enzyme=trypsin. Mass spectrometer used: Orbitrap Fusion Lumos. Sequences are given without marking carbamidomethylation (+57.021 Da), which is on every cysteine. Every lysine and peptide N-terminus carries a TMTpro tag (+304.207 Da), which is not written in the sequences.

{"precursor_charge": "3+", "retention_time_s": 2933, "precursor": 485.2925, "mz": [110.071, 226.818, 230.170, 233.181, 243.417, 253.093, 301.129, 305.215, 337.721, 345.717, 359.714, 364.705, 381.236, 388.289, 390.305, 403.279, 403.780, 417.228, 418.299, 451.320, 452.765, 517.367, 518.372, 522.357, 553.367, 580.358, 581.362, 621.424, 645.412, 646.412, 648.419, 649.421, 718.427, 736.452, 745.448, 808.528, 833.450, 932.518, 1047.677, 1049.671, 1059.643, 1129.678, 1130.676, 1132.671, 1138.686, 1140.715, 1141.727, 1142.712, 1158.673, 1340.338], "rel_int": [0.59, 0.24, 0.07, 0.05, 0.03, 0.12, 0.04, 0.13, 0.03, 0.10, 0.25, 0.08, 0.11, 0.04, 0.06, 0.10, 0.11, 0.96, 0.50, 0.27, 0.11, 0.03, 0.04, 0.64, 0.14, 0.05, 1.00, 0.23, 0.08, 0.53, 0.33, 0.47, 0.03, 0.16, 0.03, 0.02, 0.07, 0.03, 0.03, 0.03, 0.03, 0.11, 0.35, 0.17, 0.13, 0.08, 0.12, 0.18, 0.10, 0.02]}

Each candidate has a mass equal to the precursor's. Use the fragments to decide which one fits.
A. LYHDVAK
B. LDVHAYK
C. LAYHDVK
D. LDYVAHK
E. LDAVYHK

Candidate A: LYHDVAK. Per candidate, the matched b and y ions number 11 for A, 2 for B, 2 for C, 2 for D and 2 for E.

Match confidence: very high, 99%
Assignments: 110.071 (immonium H), 253.093 (int(HD)), 301.129 (int(YH)), 305.215 (cleaved tag), 359.714 (b3++), 390.305 (a1), 417.228 (b4++), 418.299 (b1), 451.320 (y1), 522.357 (y2), 553.367 (a2), 581.362 (b2), 621.424 (y3), 718.427 (b3), 736.452 (y4), 833.450 (b4), 932.518 (b5)